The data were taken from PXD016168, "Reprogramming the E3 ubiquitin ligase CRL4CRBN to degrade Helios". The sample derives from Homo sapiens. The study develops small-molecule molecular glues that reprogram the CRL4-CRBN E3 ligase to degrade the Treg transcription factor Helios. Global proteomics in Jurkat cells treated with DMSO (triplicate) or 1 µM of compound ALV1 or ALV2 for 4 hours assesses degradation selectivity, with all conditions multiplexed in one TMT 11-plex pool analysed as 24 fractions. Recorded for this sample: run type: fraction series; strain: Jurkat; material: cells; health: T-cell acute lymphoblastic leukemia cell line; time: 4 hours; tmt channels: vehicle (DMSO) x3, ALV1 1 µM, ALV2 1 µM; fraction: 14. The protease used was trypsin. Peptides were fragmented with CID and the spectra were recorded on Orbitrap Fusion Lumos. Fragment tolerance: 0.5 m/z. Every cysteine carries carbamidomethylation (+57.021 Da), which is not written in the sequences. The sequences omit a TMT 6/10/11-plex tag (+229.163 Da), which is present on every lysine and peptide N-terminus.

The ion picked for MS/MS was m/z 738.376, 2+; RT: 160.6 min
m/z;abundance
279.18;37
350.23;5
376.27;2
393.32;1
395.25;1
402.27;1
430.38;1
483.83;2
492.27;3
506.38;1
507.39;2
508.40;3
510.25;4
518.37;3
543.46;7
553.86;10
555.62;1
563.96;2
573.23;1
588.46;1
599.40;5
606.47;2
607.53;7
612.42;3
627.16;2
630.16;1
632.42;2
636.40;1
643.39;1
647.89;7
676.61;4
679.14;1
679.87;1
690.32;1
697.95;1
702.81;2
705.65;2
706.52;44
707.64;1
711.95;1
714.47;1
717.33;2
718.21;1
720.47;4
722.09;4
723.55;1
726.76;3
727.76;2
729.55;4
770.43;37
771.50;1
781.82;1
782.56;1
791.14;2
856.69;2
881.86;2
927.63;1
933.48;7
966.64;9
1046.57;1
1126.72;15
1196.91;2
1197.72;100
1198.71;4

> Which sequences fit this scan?
TVLYPYCAPY
How sure: firm
Lower-ranked matches: none

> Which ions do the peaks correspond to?
279.18 is y(2) | 350.23 is y(3) | 492.27 is y(4)-H2O | 510.25 is y(4) | 543.46 is b(3) | 706.52 is b(4) | 707.64 is b(4) iso1 | 729.55 is precursor-H2O++ | 770.43 is y(6) | 771.50 is y(6) iso1 | 933.48 is y(7) | 966.64 is b(6) | 1126.72 is b(7) | 1197.72 is b(8) | 1198.71 is b(8) iso1